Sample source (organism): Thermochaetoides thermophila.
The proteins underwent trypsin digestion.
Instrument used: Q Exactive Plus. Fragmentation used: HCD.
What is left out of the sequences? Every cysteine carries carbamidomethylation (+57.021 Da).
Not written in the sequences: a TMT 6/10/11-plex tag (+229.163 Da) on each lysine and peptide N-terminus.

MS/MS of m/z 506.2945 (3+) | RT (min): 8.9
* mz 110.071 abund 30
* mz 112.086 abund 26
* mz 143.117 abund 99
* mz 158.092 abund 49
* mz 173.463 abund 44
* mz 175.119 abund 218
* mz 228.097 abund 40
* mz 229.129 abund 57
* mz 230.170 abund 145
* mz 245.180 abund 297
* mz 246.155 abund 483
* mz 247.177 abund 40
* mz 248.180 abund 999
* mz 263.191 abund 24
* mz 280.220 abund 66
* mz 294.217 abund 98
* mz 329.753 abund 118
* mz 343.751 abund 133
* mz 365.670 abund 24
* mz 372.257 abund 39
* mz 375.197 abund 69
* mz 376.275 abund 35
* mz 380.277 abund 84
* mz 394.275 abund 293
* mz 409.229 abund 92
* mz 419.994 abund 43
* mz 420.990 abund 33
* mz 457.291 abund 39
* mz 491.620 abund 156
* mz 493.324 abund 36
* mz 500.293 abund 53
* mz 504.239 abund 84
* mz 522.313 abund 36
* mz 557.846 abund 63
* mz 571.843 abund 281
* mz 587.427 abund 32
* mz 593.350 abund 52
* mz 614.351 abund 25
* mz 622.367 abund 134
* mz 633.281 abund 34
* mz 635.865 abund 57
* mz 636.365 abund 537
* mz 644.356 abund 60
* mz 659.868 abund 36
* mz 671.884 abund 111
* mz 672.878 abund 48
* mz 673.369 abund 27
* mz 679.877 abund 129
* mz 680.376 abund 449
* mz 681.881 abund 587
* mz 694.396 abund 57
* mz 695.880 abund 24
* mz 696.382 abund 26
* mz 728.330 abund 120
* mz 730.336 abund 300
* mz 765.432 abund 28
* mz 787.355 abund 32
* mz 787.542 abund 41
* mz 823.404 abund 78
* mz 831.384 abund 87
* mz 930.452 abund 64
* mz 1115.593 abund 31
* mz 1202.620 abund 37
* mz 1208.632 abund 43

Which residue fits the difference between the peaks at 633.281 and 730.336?
Taking the difference yields 97.055, in agreement with proline (P), residue mass 97.053.

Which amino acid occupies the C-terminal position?
R = arginine.

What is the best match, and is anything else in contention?
#1 KVTPEEEAR, 99%

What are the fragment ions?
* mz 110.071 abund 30 n/a
* mz 112.086 abund 26 immonium R-NH3
* mz 143.117 abund 99 n/a
* mz 158.092 abund 49 y1-NH3
* mz 173.463 abund 44 n/a
* mz 175.119 abund 218 y1
* mz 228.097 abund 40 n/a
* mz 229.129 abund 57 y2-NH3
* mz 230.170 abund 145 cleaved tag
* mz 245.180 abund 297 n/a
* mz 246.155 abund 483 y2
* mz 247.177 abund 40 n/a
* mz 248.180 abund 999 n/a
* mz 263.191 abund 24 n/a
* mz 280.220 abund 66 n/a
* mz 294.217 abund 98 b1²⁺
* mz 329.753 abund 118 n/a
* mz 343.751 abund 133 b2²⁺
* mz 365.670 abund 24 y6²⁺
* mz 372.257 abund 39 n/a
* mz 375.197 abund 69 y3
* mz 376.275 abund 35 n/a
* mz 380.277 abund 84 n/a
* mz 394.275 abund 293 b3²⁺
* mz 409.229 abund 92 n/a
* mz 419.994 abund 43 n/a
* mz 420.990 abund 33 n/a
* mz 457.291 abund 39 n/a
* mz 491.620 abund 156 n/a
* mz 493.324 abund 36 n/a
* mz 500.293 abund 53 parent-H2O³⁺
* mz 504.239 abund 84 y4
* mz 522.313 abund 36 n/a
* mz 557.846 abund 63 n/a
* mz 571.843 abund 281 b6²⁺
* mz 587.427 abund 32 b1
* mz 593.350 abund 52 n/a
* mz 614.351 abund 25 n/a
* mz 622.367 abund 134 n/a
* mz 633.281 abund 34 y5
* mz 635.865 abund 57 n/a
* mz 636.365 abund 537 b7²⁺
* mz 644.356 abund 60 n/a
* mz 659.868 abund 36 n/a
* mz 671.884 abund 111 b8²⁺
* mz 672.878 abund 48 n/a
* mz 673.369 abund 27 n/a
* mz 679.877 abund 129 n/a
* mz 680.376 abund 449 n/a
* mz 681.881 abund 587 n/a
* mz 694.396 abund 57 n/a
* mz 695.880 abund 24 n/a
* mz 696.382 abund 26 n/a
* mz 728.330 abund 120 n/a
* mz 730.336 abund 300 y6
* mz 765.432 abund 28 n/a
* mz 787.355 abund 32 n/a
* mz 787.542 abund 41 b3
* mz 823.404 abund 78 n/a
* mz 831.384 abund 87 y7
* mz 930.452 abund 64 y8
* mz 1115.593 abund 31 n/a
* mz 1202.620 abund 37 n/a
* mz 1208.632 abund 43 n/a

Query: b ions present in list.
b1, b2, b3, b6, b7 and b8.